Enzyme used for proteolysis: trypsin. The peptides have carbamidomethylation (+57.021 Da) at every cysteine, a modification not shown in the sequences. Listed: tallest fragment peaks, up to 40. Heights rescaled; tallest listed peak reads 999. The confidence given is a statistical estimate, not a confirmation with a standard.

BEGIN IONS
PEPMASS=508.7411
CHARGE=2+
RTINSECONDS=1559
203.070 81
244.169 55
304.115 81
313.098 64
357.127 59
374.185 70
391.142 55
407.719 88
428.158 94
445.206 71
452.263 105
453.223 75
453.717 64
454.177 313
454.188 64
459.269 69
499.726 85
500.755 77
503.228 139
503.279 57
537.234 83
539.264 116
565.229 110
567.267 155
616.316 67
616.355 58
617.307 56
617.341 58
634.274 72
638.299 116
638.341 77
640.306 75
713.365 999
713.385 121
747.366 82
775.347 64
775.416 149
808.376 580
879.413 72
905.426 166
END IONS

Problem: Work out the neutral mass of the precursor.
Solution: It comes to 1015.468 Da, via (m/z − 1.00728) × 2.

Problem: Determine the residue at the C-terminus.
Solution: K, lysine.

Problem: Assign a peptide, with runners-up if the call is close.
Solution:
#1 SDTPLIY[Phospho]K, 0.99

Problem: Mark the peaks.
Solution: 713.365: y5; 503.228: y3; 203.070: b2; 304.115: b3; 616.316: y4